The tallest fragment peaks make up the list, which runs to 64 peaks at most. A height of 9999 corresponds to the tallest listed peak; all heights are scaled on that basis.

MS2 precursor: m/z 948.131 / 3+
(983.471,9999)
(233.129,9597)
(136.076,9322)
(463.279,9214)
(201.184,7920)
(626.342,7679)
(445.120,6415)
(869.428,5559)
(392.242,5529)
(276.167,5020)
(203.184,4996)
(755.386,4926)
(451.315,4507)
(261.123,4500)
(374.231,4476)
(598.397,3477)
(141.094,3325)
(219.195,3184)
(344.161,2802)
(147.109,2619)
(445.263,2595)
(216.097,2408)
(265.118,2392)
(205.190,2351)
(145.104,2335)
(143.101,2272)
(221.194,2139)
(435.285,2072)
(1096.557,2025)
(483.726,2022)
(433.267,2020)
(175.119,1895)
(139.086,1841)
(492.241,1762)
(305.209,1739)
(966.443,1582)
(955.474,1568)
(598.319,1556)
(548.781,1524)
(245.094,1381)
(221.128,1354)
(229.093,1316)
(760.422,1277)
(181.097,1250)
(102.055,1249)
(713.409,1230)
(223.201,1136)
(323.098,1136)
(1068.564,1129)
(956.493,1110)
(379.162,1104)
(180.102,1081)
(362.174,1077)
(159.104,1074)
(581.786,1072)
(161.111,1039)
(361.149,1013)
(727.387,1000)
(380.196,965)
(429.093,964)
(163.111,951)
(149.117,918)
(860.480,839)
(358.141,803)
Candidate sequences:
#1 [iTRAQ8plex]-SAYENNLM[Oxidation]PYTNYTFDFK[iTRAQ8plex], probability 99%
Chemical formula: C116[13C]14H188N28[15N]2O39S
Calculated monoisotopic mass: 2841.3781 Da
Intensity explained: 45%
From protein: poly(A)-specific ribonuclease (Cnot6l, A0A8I6AL98)
Fragment ions:
  983.471 b6
  136.076 imm Y
  463.279 b2
  626.342 b3
  869.428 b5
  392.242 b1
  755.386 b4
  451.315 y1
  344.161 internal PYT-H2O
  445.263 b2-H2O
  435.285 a2
  1096.557 b7
  305.209 tag ion
  966.443 b6-NH3
  955.474 a6
  102.055 imm E
  713.409 y3
  1068.564 a7
  956.493 a6 isotope
  379.162 internal YTN
  362.174 internal PYT
  361.149 internal YTN-H2O
  727.387 a4
  860.480 y4
  358.141 internal ENN

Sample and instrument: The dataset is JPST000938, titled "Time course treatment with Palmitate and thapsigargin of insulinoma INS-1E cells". Origin (species): Rattus rattus. Experimental condition: material: INS-1E insulinoma cells; strain: INS-1E. Proteolysis: trypsin. Instrument used: LTQ Orbitrap Velos. Fragmentation used: HCD.